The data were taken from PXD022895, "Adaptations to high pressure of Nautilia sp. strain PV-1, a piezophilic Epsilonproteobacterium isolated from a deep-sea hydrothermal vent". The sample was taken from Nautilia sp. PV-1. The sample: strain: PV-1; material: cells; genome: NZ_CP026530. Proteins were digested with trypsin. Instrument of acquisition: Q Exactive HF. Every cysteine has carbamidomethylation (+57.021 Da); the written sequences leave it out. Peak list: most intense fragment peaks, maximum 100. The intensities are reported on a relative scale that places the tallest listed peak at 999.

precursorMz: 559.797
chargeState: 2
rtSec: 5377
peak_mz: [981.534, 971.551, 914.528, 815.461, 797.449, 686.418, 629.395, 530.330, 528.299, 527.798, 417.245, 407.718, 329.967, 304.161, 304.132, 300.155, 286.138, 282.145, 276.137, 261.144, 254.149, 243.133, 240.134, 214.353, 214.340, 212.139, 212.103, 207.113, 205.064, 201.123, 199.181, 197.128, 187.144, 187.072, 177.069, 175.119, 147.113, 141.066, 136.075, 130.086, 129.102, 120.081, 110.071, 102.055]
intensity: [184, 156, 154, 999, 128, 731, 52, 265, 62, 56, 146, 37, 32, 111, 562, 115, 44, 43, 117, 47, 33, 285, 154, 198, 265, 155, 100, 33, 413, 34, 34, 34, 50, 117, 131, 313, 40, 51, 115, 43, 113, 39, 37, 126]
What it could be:
1) M[+15.9949]GVEGVLLER, 0.99
Modified residues: oxidation on M1
Calculated mass: 1117.5801 Da
Bonds covered: 9 of 9
Observed mass: 1117.579 Da
Marked peaks: 102.055 is imm(E); 141.066 is b2-CH4SO; 175.119 is y1; 177.069 is a2; 187.072 is internal EG; 205.064 is b2; 240.134 is b3-CH4SO; 243.133 is internal LE; 276.137 is a3; 286.138 is internal GVE; 304.132 is b3; 304.161 is y2; 417.245 is y3; 527.798 is prec-CH4SO++; 528.299 is prec-CH4SO++ 13C; 530.330 is y4; 629.395 is y5; 686.418 is y6; 797.449 is y7-H2O; 815.461 is y7; 914.528 is y8; 971.551 is y9